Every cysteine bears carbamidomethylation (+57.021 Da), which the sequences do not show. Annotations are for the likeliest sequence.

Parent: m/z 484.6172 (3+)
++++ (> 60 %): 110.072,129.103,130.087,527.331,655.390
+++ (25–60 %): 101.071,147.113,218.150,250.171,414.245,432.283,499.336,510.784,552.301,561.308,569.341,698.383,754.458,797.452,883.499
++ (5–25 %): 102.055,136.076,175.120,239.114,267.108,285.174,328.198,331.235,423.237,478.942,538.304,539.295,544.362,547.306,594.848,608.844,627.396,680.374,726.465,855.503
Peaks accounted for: {"101.07": "immonium Q", "102.06": "immonium E", "110.07": "immonium H", "129.10": "y1-H2O", "130.09": "y1-NH3", "147.11": "y1", "218.15": "y2", "239.11": "int. HT", "267.11": "int. EH", "285.17": "y5 2+", "328.20": "b6 2+", "331.24": "y3", "414.25": "b4", "423.24": "int. HTIA", "432.28": "y4", "478.94": "prec-NH3 3+", "499.34": "a5", "510.78": "b9 2+", "527.33": "b5", "552.30": "b10-H2O 2+", "561.31": "b10 2+", "569.34": "y5", "608.84": "b11-H2O 2+", "627.40": "a6", "655.39": "b6", "680.37": "y6-H2O", "698.38": "y6", "726.47": "a7", "754.46": "b7", "797.45": "y7", "855.50": "a8", "883.50": "b8"}
Leading candidate: LRGSLQVEHTIAK
Confidence: 99%
Not ruled out: none
Mods: none; Monoisotopic mass: 1450.8256 Da; Precursor error: +2.9 ppm; Bonds covered: 9 of 12; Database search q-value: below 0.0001; Precursor neutral mass: 1450.830 Da; Order taken from the database: L1-S4

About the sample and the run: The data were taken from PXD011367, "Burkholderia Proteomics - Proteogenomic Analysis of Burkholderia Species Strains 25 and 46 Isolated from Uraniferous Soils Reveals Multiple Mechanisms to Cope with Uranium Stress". Species: Burkholderia sp. H5.7(2011). Digestion protease: trypsin. Mass spectrometer: Q Exactive.